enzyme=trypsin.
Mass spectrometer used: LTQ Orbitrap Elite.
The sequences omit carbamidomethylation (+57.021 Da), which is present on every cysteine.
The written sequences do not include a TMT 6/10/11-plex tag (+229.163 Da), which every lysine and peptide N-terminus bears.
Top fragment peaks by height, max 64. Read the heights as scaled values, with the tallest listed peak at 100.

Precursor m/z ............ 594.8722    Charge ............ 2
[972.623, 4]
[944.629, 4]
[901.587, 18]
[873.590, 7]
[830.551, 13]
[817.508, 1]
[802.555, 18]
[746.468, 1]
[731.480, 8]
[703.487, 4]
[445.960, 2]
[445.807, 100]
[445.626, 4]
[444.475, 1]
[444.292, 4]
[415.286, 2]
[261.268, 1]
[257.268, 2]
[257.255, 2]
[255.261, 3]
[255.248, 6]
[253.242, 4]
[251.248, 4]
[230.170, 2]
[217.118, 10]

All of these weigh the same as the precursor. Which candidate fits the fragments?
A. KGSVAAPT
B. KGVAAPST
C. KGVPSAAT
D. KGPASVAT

Choice A (KGSVAAPT). Count of matched b and y ions: 5 for A, 0 for B, 0 for C and 0 for D.

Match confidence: very strong, 98%
Assigned peaks: 217.118 (y2), 731.480 (b3), 830.551 (b4), 901.587 (b5), 972.623 (b6), 703.487 (a3), 802.555 (a4), 873.590 (a5), 944.629 (a6), 230.170 (cleaved tag)